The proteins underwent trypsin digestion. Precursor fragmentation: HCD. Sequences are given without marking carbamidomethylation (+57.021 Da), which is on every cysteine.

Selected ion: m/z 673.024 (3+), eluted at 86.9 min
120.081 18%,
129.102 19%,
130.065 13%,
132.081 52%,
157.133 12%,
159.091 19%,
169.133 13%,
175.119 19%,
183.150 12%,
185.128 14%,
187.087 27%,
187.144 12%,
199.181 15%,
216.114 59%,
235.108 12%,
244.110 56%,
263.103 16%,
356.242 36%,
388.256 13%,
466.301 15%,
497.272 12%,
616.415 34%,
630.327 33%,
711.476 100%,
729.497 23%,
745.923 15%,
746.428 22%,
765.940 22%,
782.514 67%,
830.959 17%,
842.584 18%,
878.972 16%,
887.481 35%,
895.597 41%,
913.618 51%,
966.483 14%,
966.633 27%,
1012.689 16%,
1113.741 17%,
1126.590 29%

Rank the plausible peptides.
GWNECEQTVALLSLLKR
Confidence in the match: 99%

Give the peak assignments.
internal AL-CO = 157.133, W immonium = 159.091, y1 = 175.119, internal AL = 185.128, a2 = 216.114, b2 = 244.110, y5 = 616.415, y6 = 729.497, y13²⁺ = 765.940, y7 = 842.584, y15-NH3²⁺ = 878.972, y15²⁺ = 887.481, y8 = 913.618, y9 = 1012.689, y10 = 1113.741

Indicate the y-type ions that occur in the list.
y1, y5, y6, y7, y8, y9, y10, y13 and y15.

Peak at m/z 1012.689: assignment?
m/z 1012.689 is identified as y9, representing the last 9 residues (VALLSLLKR), charge 1+.

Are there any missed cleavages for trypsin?
Number missed: 1, directly after K16.